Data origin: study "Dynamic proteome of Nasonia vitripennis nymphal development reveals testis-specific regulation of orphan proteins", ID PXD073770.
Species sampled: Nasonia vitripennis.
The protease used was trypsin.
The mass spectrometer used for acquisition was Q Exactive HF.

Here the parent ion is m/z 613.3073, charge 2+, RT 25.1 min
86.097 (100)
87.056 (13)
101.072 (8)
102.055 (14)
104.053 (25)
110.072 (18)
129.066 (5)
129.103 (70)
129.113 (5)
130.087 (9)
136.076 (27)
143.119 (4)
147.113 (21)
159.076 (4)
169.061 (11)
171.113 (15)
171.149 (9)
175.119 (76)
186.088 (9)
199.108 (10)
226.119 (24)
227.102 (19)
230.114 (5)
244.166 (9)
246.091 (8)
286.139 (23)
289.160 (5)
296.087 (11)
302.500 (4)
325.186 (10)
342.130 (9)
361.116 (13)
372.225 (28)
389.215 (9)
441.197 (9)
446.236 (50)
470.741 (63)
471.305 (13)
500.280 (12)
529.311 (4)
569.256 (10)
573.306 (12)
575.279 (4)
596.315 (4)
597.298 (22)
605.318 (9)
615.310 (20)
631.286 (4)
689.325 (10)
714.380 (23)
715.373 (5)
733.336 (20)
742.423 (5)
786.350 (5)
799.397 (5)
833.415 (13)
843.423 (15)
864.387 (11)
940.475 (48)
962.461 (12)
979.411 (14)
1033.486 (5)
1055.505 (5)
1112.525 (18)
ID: IGDPEVDQPQK (very strong, 99%)
Mods: none | Calculated mass: 1224.5986 Da | Matched intensity: 50% | Protein match: Elongation factor Ts, mitochondrial (100114209, A0A7M7H8T5) | Species: Nasonia vitripennis | Precursor neutral mass: 1224.600 Da | Order not shown by the fragments: P9-Q10
Annotation:
mz,ion
86.097,immonium L/I
101.072,immonium Q
102.055,immonium E
129.103,y1-H2O
130.087,y1-NH3
143.119,a2
147.113,y1
171.113,b2
286.139,b3
342.130,int. DPE
372.225,y3
441.197,int. DPEV
470.741,y8++
500.280,y4
569.256,int. PEVDQ
597.298,y5-H2O
615.310,y5
714.380,y6
843.423,y7
940.475,y8
1055.505,y9
1112.525,y10
Likely interfering peptide: VYRIEGDEANNEPSSR (3+), giving y1 175.119, y4 446.236, y5 575.279, y6 689.325, b7 833.415, b8 962.461